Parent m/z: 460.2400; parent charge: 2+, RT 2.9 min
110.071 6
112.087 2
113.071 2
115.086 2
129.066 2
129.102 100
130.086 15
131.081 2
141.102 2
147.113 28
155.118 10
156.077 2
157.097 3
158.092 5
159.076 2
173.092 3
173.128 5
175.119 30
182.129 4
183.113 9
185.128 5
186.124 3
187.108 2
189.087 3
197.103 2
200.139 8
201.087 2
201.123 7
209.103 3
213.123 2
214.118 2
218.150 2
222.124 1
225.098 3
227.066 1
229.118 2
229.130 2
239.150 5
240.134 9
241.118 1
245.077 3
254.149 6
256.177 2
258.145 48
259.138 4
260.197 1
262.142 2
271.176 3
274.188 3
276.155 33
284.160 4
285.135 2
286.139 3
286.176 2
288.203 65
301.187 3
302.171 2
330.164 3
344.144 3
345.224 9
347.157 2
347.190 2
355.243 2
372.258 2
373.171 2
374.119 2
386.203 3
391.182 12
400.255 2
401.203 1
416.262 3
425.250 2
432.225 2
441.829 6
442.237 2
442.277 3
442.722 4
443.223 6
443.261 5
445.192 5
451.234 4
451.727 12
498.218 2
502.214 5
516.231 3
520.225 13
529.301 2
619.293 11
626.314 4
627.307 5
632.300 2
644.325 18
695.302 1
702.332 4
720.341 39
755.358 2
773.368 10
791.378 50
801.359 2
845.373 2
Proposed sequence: KATVEDEK (confidence 0.99)
Molecular formula: C38H66N10O16
Precursor mass error: -0.4 ppm
Measured neutral mass: 918.465 Da
Specificity: one end was not made by the enzyme
Residues whose order the peaks leave open: none
Fragment matches: 129.102 -> y1-H2O; 130.086 -> y1-NH3; 147.113 -> y1; 173.092 -> AT internal; 173.128 -> TV-CO internal; 182.129 -> b2-H2O; 183.113 -> b2-NH3; 200.139 -> b2; 201.123 -> TV internal; 227.066 -> ED-H2O internal; 229.118 -> VE internal; 245.077 -> ED internal; 258.145 -> y2-H2O; 276.155 -> y2; 284.160 -> b3-NH3; 301.187 -> b3; 330.164 -> TVE internal; 344.144 -> VED internal; 372.258 -> a4; 373.171 -> y3-H2O; 374.119 -> EDE internal; 391.182 -> y3; 400.255 -> b4; 401.203 -> ATVE internal; 445.192 -> TVED internal; 451.234 -> p-H2O²⁺; 451.727 -> p-NH3²⁺; 502.214 -> y4-H2O; 520.225 -> y4; 529.301 -> b5; 619.293 -> y5; 626.314 -> b6-H2O; 644.325 -> b6; 702.332 -> y6-H2O; 720.341 -> y6; 755.358 -> b7-H2O; 773.368 -> b7; 791.378 -> y7

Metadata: Species sampled: Bos taurus. Limited proteolysis coupled to mass spectrometry (LiP-MS) was used to map structural changes in the rod cyclic nucleotide-gated channel when it binds calmodulin, directly in native bovine rod outer segment membranes. Membrane suspensions were incubated with increasing amounts of calmodulin (0-3 ug) and briefly digested with proteinase K (LiP), or mock-treated with water as trypsin-only controls, in quadruplicates. Recorded for this sample: material: rod outer segment membranes. Protease: trypsin. Acquisition: HCD on Orbitrap Exploris 480.